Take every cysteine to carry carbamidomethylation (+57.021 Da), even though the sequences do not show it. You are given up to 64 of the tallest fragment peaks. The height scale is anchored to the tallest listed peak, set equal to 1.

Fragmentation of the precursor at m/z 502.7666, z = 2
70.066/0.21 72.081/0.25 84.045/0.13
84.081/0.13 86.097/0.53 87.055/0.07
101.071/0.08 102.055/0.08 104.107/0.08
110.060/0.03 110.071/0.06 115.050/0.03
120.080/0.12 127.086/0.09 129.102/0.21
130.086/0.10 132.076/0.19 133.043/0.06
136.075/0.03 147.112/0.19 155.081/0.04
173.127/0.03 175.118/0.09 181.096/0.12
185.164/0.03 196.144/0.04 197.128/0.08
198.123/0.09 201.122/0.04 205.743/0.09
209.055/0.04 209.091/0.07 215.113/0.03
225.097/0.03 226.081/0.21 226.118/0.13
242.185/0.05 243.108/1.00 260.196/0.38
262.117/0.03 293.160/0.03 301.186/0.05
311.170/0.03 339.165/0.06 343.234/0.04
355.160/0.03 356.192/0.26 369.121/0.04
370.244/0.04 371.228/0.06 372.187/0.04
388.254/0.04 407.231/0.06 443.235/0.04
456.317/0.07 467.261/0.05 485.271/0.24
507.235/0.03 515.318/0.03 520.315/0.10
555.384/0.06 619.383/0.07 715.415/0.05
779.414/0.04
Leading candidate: [Delta:H(2)C(2)]-QACVLM[Oxidation]IK
Est. probability: 90%
Mods: an acetaldehyde adduct on the N-terminus and oxidation on M6 | Monoisotopic mass: 1003.5195 Da | Error: -0.8 ppm | Share of listed intensity explained: 45% | Backbone bonds with an ion: 7 of 7 | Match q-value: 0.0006 | Organism: Mus musculus | Precursor neutral mass: 1003.519 Da
Peak identities: 72.081 [Imm-V] | 84.045 [Imm-Q-NH3] | 84.081 [Imm-K-NH3] | 86.097 [Imm-L/I] | 101.071 [Imm-Q] | 127.086 [a1] | 129.102 [y1-H2O] | 130.086 [y1-NH3] | 133.043 [Imm-C(cam)] | 147.112 [y1] | 155.081 [b1] | 198.123 [a2] | 209.091 [b2-NH3] | 226.118 [b2] | 242.185 [y2-H2O] | 260.196 [y2] | 343.234 [y3-CH4SO] | 369.121 [b3-NH3] | 407.231 [y3] | 456.317 [y4-CH4SO] | 520.315 [y4] | 555.384 [y5-CH4SO] | 619.383 [y5] | 715.415 [y6-CH4SO] | 779.414 [y6]

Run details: Taxon: Mus musculus. Sample conditions: genotype: wild type; treatment: anti-MCCA antibody pull-down. Proteolytic enzyme: trypsin. Acquired on Q Exactive with HCD.